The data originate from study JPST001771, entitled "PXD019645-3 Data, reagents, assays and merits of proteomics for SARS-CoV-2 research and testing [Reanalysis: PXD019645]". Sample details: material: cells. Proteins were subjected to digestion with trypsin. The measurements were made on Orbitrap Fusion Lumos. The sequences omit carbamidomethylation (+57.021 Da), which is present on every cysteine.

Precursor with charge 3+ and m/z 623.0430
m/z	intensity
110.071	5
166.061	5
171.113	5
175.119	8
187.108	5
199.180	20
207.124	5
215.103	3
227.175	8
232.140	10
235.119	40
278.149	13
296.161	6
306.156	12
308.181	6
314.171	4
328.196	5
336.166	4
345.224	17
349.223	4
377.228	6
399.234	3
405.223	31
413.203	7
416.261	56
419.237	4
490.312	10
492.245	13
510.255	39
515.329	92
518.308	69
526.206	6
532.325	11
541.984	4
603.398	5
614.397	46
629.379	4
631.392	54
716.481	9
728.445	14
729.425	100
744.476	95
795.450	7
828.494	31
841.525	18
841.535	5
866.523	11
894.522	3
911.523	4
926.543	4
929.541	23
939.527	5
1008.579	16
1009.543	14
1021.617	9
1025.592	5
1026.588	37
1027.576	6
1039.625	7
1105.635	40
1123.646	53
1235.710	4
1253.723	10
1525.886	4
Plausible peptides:
1) LIPHAVLPPTVDVVALGR | 0.99
Chemical formula: C87H147N23O22
Calculated monoisotopic mass: 1866.1091 Da
Matched intensity: 88%
Precursor neutral mass: 1866.107 Da
Order taken from the database: P3-A5
Labelled peaks: imm. H at 110.071 | internal AV at 171.113 | y1 at 175.119 | internal VD-CO at 187.108 | a2 at 199.180 | internal PH-CO at 207.124 | internal VD at 215.103 | b2 at 227.175 | y2 at 232.140 | internal PH at 235.119 | internal PPT-H2O at 278.149 | internal PPT at 296.161 | internal PHA at 306.156 | internal VDV at 314.171 | y3-NH3 at 328.196 | y3 at 345.224 | y4-NH3 at 399.234 | internal PHAV at 405.223 | internal PTVD at 413.203 | y4 at 416.261 | internal IPHA at 419.237 | internal PPTVD at 510.255 | y5 at 515.329 | internal PHAVL at 518.308 | b5 at 532.325 | a6 at 603.398 | y6 at 614.397 | b6 at 631.392 | a7 at 716.481 | y7 at 729.425 | b7 at 744.476 | y8 at 828.494 | b8 at 841.525 | y9-H2O at 911.523 | y9 at 929.541 | y10-H2O at 1008.579 | b10-H2O at 1021.617 | y10 at 1026.588 | b10 at 1039.625 | y11-H2O at 1105.635 | y11 at 1123.646 | b12-H2O at 1235.710 | b12 at 1253.723 | y15-H2O at 1525.886